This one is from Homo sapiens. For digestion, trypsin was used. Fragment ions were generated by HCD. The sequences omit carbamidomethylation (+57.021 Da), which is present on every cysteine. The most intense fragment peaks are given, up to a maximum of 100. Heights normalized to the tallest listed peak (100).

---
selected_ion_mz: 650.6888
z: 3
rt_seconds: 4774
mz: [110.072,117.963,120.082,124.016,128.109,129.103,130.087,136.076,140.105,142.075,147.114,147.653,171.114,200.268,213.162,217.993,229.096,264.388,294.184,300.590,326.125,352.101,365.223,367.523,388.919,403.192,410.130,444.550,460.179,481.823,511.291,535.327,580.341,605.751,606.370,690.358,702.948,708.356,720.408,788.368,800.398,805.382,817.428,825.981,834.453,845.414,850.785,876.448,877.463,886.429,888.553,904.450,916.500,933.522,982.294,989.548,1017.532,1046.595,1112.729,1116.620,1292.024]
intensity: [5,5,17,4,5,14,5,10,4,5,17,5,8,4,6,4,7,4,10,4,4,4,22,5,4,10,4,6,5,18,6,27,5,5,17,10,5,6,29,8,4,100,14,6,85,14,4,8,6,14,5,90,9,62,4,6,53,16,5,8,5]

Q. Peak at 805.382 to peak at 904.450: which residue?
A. It works out to 99.068, which fits valine (V) (residue mass 99.068).

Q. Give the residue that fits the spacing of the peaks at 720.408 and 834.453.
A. Taking the difference yields 114.045, in agreement with asparagine (N), residue mass 114.043.

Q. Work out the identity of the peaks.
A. 147.114 -> y1 +K, 294.184 -> y2 +F, 365.223 -> y3 +A, 535.327 -> y5 +GI, 606.370 -> y6 +A, 720.408 -> y7 +N, 834.453 -> y8 +N, 933.522 -> y9 +V, 1046.595 -> y10 +L, 171.114 -> b1 +(ac)-K, 690.358 -> b6, 805.382 -> b7 +D, 403.192 -> b7^2+, 904.450 -> b8 +V, 1017.532 -> b9 +L, 708.356 -> b13^2+, 129.103 -> y1-H2O, 130.087 -> y1-NH3, 817.428 -> y8-NH3, 916.500 -> y9-NH3, 886.429 -> b8-H2O, 876.448 -> a8, 213.162 -> int. VL, 229.096 -> int. NN, 120.082 -> imm. F, 136.076 -> imm. Y

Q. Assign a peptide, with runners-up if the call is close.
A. (ac)-KEYGGLDVLVNNAGIAFK
Assignment confidence: confident
Alternatives: none close

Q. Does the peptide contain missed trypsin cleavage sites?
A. 1 skipped, after K1.

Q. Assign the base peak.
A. The peak at m/z 805.382 belongs to b7, i.e. the first 7 residues (KEYGGLD), charge 1+.

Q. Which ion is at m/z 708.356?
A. At m/z 708.356 the ion is b13^2+, which denotes the first 13 residues (KEYGGLDVLVNNA), charge 2+.

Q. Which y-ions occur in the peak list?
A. y1, y2, y3, y5, y6, y7, y8, y9 and y10.